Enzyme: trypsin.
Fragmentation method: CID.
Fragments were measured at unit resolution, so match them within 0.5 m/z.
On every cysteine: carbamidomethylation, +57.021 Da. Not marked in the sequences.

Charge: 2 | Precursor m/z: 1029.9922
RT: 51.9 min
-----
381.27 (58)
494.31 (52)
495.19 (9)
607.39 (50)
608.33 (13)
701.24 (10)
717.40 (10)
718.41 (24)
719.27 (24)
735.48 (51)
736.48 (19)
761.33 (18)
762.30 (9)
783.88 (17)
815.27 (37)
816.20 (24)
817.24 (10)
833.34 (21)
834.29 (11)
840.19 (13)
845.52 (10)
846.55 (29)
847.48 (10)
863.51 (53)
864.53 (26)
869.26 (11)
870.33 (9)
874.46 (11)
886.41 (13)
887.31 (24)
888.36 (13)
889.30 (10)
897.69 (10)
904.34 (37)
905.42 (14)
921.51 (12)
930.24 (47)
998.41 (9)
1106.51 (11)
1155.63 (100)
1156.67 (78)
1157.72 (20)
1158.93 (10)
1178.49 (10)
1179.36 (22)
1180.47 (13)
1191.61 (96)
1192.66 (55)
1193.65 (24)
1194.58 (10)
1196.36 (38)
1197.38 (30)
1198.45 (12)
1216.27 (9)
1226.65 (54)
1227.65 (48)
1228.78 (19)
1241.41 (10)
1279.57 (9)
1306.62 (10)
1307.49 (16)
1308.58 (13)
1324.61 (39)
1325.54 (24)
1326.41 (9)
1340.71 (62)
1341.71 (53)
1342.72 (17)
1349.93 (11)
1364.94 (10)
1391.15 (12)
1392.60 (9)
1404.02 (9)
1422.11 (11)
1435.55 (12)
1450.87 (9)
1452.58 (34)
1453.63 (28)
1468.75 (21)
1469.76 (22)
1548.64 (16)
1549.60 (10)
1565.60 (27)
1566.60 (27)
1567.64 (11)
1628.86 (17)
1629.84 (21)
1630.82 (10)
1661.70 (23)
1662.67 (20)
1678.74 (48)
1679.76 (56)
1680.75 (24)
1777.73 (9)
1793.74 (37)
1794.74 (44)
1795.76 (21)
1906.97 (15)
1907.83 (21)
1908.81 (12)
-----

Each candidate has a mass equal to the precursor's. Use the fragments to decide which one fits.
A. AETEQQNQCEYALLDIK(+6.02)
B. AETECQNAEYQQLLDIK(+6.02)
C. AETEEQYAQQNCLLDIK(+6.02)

AETECQNAEYQQLLDIK(+6.02) (B). b and y ion matches: 11 for A, 22 for B and 12 for C.

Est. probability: 99%
Labelled peaks:
381.27,y3+
494.31,y4+
495.19,y4+ isotope
607.39,y5+
608.33,y5+ isotope
701.24,b6-H2O+
717.40,y6-H2O+
718.41,y6-NH3+
719.27,b6+
735.48,y6+
736.48,y6+ isotope
815.27,b7-H2O+
833.34,b7+
834.29,b7+ isotope
845.52,y7-H2O+
863.51,y7+
864.53,y7+ isotope
886.41,b8-H2O+
887.31,b8-NH3+
888.36,b8-NH3+ isotope
904.34,b8+
905.42,b8+ isotope
930.24,y15++
1155.63,y9+
1156.67,y9+ isotope
1178.49,b10-H2O+
1179.36,b10-NH3+
1180.47,b10-NH3+ isotope
1196.36,b10+
1197.38,b10+ isotope
1226.65,y10+
1227.65,y10+ isotope
1307.49,b11-NH3+
1308.58,b11-NH3+ isotope
1324.61,b11+
1325.54,b11+ isotope
1340.71,y11+
1341.71,y11+ isotope
1435.55,b12-NH3+
1452.58,b12+
1453.63,b12+ isotope
1468.75,y12+
1469.76,y12+ isotope
1548.64,b13-NH3+
1549.60,b13-NH3+ isotope
1565.60,b13+
1566.60,b13+ isotope
1628.86,y13+
1629.84,y13+ isotope
1661.70,b14-NH3+
1662.67,b14-NH3+ isotope
1678.74,b14+
1679.76,b14+ isotope
1793.74,b15+
1794.74,b15+ isotope
1906.97,b16+
1907.83,b16+ isotope